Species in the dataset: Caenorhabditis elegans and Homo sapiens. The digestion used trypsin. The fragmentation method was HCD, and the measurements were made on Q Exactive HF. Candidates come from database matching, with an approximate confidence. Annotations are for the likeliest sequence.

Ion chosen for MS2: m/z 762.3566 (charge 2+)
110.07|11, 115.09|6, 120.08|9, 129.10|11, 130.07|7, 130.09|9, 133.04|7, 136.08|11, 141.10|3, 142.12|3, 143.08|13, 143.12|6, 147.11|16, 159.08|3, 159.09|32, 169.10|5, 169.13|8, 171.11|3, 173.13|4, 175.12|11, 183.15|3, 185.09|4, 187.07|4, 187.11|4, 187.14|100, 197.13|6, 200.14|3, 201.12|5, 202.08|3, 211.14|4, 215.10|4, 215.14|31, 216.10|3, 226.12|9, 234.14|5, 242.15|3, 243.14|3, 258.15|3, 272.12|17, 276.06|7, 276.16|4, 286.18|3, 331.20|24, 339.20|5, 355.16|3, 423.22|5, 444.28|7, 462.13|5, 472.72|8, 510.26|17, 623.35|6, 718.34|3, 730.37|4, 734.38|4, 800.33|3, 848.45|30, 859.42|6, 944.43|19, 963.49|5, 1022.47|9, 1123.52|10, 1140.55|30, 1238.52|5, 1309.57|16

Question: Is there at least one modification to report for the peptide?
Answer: Yes. To report: carbamidomethylation on C5.

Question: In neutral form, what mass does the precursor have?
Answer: 1522.699 Da = 2 × (m/z − 1.00728).

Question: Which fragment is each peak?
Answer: 147.11 = y1, 276.16 = y2, 423.22 = y3, 510.26 = y4, 623.35 = y5, 848.45 = y7, 963.49 = y8, 1123.52 = y9, 1238.52 = y10, 1309.57 = y11, 215.14 = b2, 286.18 = b3, 129.10 = y1-H2O, 130.09 = y1-NH3, 258.15 = y2-H2O, 734.38 = y6-NH3, 197.13 = b2-H2O, 187.14 = a2, 159.08 = internal AD-CO, 173.13 = internal IS-CO, 187.07 = internal AD, 201.12 = internal IS, 226.12 = internal PQ, 242.15 = internal QI, 276.06 = internal DC[Carbamidomethyl], 339.20 = internal PQI, 462.13 = internal ADC[Carbamidomethyl]D, 120.08 = imm(F), 133.04 = imm(C(cam))

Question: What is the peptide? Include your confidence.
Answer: TIADC[Carbamidomethyl]DPQISFEK [almost certain]

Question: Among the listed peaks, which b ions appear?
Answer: b2 and b3.

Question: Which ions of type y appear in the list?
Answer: y1, y2, y3, y4, y5, y7, y8, y9, y10 and y11.

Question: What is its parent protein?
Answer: Arrestin C-terminal-like domain-containing protein (arrd-14, O17983, Caenorhabditis elegans), residues 2 to 14.